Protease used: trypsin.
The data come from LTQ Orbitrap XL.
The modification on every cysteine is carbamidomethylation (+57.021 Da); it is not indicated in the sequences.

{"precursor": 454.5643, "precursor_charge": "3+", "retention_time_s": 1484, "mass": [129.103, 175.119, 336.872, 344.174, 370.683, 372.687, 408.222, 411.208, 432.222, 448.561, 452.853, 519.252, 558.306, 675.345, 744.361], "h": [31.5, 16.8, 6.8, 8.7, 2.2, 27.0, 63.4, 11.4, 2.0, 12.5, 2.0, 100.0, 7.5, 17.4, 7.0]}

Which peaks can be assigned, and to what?
y1 +R (175.119), y3 +QE (432.222), y4 +S (519.252), y6 +GV (675.345), b5 (558.306), b6++ +E (344.174), b7 +G (744.361), b7++ (372.687), p-H2O+++ (448.561)

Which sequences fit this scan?
  SRKGEEGVSQER	0.99

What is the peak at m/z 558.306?
mz=558.306; ion=b5; description=the first 5 residues (SRKGE), charge 1+

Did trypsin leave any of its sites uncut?
Missed after R2 and K3; count 2.

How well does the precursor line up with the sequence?
We calculate m/z 454.5638, so the error is +1.1 ppm.